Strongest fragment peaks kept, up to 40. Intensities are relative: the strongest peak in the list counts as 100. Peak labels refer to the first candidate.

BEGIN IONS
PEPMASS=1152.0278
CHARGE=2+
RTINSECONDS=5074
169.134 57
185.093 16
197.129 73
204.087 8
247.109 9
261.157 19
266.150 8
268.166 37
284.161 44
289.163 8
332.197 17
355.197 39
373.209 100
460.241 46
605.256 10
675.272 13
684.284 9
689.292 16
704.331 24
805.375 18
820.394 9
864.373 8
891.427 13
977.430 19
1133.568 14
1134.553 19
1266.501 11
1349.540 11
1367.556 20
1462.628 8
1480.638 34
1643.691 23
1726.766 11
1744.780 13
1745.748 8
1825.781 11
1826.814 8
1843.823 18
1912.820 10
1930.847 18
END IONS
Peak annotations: 169.134 int(PV-CO), 185.093 int(SP), 197.129 int(PV), 266.150 int(VSP-H2O), 268.166 int(PVA), 284.161 int(VSP), 355.197 y4-H2O, 373.209 y4, 460.241 y5, 605.256 b5, 675.272 b12-H2O(2+), 684.284 b12(2+), 704.331 b6, 805.375 b7, 864.373 b15-NH3(2+), 977.430 b9, 1266.501 b11, 1349.540 b12-H2O, 1367.556 b12, 1462.628 b13-H2O, 1480.638 b13, 1643.691 b14, 1825.781 b16-H2O, 1826.814 b16-NH3, 1843.823 b16, 1912.820 b17-H2O, 1930.847 b17
Proposed peptides:
1) KMETDVTGDC[Carbamidomethyl]ETLYTVSPVAS	near certain, 99%
PTMs: carbamidomethylation on C10
Calculated mass: 2302.0345 Da
Intensity explained: 81%
Bond coverage: 10 of 20
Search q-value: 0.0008
Precursor neutral mass: 2302.041 Da
Specificity: one end was not made by the enzyme
Residues whose order the peaks leave open: K1-D5, G8-D9, C10-E11, T15-V16, P18-S21

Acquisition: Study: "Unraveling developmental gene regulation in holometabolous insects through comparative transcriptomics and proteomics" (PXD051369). The origin of the sample is Bombyx mori. Sample details: material: whole animal; time: egg, freshly laid (white); stage: egg. Proteins were digested with trypsin. Spectra were acquired by HCD fragmentation; the instrument was Orbitrap Exploris 480.